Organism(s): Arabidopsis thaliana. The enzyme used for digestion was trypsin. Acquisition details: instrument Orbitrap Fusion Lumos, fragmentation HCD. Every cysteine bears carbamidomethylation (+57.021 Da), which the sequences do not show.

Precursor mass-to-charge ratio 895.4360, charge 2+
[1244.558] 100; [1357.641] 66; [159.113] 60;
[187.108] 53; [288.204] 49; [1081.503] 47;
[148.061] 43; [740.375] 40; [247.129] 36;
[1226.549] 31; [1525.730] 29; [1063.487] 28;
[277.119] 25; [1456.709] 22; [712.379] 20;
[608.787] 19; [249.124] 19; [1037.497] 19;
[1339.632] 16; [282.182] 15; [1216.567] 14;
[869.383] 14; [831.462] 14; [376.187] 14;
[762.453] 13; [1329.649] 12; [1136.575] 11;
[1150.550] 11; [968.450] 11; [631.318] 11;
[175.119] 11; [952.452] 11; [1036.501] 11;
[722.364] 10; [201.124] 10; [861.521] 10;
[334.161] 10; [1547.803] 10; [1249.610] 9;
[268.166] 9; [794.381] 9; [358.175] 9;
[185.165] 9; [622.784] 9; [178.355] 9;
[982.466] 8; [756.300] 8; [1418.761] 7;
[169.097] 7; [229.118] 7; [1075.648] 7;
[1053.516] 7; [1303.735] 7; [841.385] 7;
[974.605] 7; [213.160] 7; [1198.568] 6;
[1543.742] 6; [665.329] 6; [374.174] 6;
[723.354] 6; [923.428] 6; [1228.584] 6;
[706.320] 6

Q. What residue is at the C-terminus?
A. Glutamate (E).

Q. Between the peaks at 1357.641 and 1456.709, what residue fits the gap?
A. The spacing of 99.068 matches valine (V), whose residue mass is 99.068.

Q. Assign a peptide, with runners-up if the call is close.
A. EFVINHPDEYLVSVE (confidence 99%)

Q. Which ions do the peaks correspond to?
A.
ion	m/z
y1	148.061
internal-VS-CO	159.113
internal-VS-H2O	169.097
internal-VI-CO	185.165
internal-VS	187.108
internal-VI	213.160
y2-H2O	229.118
y2	247.129
a2	249.124
b2	277.119
y3	334.161
b3-H2O	358.175
b3	376.187
b10^2+	622.784
a6	712.379
b6-H2O	722.364
b6-NH3	723.354
b6	740.375
b8	952.452
b9-H2O	1063.487
b9	1081.503
a10	1216.567
b10-H2O	1226.549
b10	1244.558
a11	1329.649
b11-H2O	1339.632
b11	1357.641
b12	1456.709
b13-H2O	1525.730
b13	1543.742

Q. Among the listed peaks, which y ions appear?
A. y1, y2 and y3.

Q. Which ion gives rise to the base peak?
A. The ion at m/z 1244.558 is b10, corresponding to the first 10 residues (EFVINHPDEY), charge 1+.